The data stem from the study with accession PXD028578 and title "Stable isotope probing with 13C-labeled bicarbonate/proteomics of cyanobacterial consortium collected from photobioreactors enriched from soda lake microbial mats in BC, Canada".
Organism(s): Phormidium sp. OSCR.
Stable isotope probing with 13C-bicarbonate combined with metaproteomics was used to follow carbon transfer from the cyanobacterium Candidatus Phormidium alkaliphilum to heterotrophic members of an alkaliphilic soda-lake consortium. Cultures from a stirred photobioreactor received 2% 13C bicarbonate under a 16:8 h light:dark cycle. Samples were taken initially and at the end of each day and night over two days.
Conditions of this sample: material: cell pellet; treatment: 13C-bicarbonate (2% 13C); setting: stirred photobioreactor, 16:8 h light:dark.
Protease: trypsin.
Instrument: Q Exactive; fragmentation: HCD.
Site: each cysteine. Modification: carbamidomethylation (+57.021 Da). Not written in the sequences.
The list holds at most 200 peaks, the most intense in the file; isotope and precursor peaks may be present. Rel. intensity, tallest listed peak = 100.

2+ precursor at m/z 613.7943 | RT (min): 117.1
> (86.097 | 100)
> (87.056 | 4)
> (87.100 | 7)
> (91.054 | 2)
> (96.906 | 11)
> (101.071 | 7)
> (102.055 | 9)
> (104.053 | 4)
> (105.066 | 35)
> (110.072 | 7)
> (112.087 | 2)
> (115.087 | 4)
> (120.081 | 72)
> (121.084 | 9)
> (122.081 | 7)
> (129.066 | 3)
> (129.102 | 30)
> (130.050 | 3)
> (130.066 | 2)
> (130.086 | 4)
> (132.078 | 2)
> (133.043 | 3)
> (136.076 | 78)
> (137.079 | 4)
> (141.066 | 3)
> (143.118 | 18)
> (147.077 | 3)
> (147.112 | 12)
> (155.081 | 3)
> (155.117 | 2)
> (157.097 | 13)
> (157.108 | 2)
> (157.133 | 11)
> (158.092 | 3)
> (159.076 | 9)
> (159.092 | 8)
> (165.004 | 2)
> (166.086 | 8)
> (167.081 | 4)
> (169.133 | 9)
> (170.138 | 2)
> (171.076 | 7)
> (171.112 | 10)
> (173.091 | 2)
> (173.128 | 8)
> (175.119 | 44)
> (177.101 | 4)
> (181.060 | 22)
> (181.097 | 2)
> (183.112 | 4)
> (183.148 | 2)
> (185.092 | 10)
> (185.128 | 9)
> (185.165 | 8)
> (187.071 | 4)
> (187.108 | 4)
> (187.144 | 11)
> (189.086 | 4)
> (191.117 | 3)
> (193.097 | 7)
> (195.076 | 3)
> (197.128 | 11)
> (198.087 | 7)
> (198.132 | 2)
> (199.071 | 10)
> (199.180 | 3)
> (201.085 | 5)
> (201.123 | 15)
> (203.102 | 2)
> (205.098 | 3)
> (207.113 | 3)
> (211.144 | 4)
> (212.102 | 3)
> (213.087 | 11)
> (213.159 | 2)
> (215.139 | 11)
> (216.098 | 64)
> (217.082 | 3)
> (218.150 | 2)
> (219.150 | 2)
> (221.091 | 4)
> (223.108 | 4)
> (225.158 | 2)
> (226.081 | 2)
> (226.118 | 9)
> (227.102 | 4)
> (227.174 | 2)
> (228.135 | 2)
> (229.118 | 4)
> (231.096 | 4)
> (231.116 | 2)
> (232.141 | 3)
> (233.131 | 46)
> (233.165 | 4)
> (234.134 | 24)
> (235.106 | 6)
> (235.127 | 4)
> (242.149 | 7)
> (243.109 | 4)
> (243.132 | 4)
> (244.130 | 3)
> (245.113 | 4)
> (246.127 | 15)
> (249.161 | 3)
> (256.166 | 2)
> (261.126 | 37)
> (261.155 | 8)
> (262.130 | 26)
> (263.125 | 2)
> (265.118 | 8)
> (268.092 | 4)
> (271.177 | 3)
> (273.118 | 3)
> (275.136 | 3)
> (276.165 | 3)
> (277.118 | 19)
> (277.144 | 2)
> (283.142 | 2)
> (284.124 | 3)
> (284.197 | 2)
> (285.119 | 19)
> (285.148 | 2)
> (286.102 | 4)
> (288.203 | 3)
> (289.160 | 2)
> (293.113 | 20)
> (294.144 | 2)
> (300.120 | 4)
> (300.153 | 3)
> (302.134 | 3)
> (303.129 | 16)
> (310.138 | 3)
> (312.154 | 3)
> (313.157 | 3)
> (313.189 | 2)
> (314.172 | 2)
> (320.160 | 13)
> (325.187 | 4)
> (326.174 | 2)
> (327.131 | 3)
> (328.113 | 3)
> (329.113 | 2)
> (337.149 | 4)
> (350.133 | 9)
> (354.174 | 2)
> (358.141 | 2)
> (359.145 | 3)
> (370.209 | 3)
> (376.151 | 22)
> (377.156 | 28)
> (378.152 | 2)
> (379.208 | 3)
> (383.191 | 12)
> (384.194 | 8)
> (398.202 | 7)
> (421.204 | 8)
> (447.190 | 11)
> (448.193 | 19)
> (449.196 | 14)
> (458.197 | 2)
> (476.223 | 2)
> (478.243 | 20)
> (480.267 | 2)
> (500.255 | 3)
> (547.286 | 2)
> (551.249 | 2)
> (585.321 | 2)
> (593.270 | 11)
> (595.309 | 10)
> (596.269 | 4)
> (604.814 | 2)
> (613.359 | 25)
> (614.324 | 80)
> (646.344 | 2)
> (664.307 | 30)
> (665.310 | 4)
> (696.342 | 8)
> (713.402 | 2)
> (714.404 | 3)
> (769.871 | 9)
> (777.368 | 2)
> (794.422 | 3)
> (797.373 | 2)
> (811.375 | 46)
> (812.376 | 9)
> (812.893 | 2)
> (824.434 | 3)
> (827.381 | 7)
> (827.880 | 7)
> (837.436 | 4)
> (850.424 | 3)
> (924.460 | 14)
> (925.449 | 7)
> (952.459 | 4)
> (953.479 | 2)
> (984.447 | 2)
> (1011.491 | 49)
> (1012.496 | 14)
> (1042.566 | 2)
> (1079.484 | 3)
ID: SQSLFADAMTR - high, 99%
Formula: C51H83N15O18S; Cleavages seen: 8 of 10; Observed mass: 1225.574 Da
Explained peaks: 86.097 (imm. L/I), 87.100 (imm. L/I isotope), 101.071 (imm. Q), 104.053 (imm. M), 112.087 (imm. R-NH3), 120.081 (imm. F), 121.084 (imm. F isotope), 157.108 (y1-H2O), 158.092 (y1-NH3), 175.119 (y1), 198.087 (b2-H2O), 199.071 (b2-NH3), 216.098 (b2), 275.136 (a3), 276.165 (y2), 285.119 (b3-H2O), 286.102 (b3-NH3), 303.129 (b3), 398.202 (b4-H2O), 478.243 (y4), 593.270 (y5), 664.307 (y6), 665.310 (y6 isotope), 811.375 (y7), 812.376 (y7 isotope), 924.460 (y8), 1011.491 (y9), 1012.496 (y9 isotope)